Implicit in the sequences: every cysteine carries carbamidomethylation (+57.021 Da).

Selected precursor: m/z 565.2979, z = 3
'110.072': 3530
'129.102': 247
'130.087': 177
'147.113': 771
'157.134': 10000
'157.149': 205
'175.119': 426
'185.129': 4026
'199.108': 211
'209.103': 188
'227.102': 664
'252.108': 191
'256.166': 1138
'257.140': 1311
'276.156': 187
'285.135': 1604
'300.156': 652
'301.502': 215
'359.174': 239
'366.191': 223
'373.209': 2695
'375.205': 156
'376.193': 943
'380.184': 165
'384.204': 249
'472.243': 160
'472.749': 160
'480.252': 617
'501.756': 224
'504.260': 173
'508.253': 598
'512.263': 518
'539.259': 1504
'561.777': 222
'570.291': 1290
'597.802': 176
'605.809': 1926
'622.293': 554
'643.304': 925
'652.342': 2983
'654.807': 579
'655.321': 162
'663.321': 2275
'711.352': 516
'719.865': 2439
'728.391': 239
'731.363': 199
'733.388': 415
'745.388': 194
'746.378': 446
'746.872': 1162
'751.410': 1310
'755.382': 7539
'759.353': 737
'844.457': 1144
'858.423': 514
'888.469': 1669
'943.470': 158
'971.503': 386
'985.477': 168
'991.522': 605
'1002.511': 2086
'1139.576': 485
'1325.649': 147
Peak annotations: 175.119 (y_1), 376.193 (y_3), 539.259 (y_4), 652.342 (y_5), 751.410 (y_6), 888.469 (y_7), 1002.511 (y_8), 501.756 (y_8²⁺), 1139.576 (y_9), 570.291 (y_9²⁺), 605.809 (y_10²⁺), 1325.649 (y_11), 663.321 (y_11²⁺), 719.865 (y_12²⁺), 755.382 (y_13²⁺), 185.129 (b_2), 256.166 (b_3), 943.470 (b_9), 472.243 (b_9²⁺), 985.477 (y_8-NH3), 561.777 (y_9-NH3²⁺), 654.807 (y_11-NH3²⁺), 711.352 (y_12-NH3²⁺), 746.378 (y_13-H2O²⁺), 746.872 (y_13-NH3²⁺), 157.134 (a_2), 209.103 (int AH), 252.108 (int HN), 300.156 (int ALD), 110.072 (H immonium), 472.749 (b_9²⁺+i)
Sequence: AIALDAHNHVLYSNR, 0.99
Modified residues: none
Formula: C74H116N24O22
Precursor error: +1.3 ppm
Cleavages seen: 12 of 14
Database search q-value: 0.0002
From protein: Stress-induced-phosphoprotein 1 (STIP1, A0A8V0X7X7)
Species: Gallus gallus
Measured neutral mass: 1692.872 Da

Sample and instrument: Sample details: organism: Gallus gallus; fraction: high-pH fraction 7. Digestion of the proteins employed trypsin. Peptides were fragmented with HCD and the spectra were recorded on Q Exactive.